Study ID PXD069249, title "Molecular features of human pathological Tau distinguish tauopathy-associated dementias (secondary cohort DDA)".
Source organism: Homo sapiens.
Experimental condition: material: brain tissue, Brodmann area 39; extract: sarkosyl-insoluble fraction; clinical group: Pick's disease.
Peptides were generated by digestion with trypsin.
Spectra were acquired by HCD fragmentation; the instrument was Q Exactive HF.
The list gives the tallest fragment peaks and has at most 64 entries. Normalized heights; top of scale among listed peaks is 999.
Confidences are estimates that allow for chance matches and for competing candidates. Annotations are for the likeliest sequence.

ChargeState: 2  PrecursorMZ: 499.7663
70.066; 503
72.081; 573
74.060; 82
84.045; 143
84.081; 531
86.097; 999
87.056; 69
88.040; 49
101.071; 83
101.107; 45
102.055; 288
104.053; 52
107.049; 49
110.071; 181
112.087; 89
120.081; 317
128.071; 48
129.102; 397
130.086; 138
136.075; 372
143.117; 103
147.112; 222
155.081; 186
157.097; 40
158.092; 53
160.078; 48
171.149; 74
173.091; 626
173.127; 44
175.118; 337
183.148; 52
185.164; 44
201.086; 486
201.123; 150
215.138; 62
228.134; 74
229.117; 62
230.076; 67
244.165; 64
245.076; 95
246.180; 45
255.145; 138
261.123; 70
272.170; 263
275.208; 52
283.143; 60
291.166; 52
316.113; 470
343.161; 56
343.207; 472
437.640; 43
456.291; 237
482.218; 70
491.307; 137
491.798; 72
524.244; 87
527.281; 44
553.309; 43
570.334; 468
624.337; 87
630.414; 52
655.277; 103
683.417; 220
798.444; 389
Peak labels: 175.118 [y1], 272.170 [y2], 343.207 [y3], 456.291 [y4], 570.334 [y5], 683.417 [y6], 798.444 [y7], 201.086 [b2], 316.113 [b3], 158.092 [y1-NH3], 255.145 [y2-NH3], 553.309 [y5-NH3], 173.091 [a2], 201.123 [internal DL-CO], 228.134 [internal LN], 229.117 [internal DL], 245.076 [internal ED], 343.161 [internal DLN], 70.066 [P immonium], 84.045 [E-H2O immonium], 86.097 [L/I immonium], 87.056 [N immonium], 88.040 [D immonium], 102.055 [E immonium], 112.087 [R-NH3 immonium]
Assignment: AEDLNIAPR (near certain)
Mods: none | Molecular formula: C42H71N13O15 | Calculated monoisotopic mass: 997.5193 Da | Intensity explained: 58% | Bond coverage: 7 of 8 | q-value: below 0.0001 | Protein match: 2-aminoethanethiol dioxygenase (ADO, Q96SZ5) | Neutral mass: 997.518 Da | Residues whose order the peaks leave open: A1-E2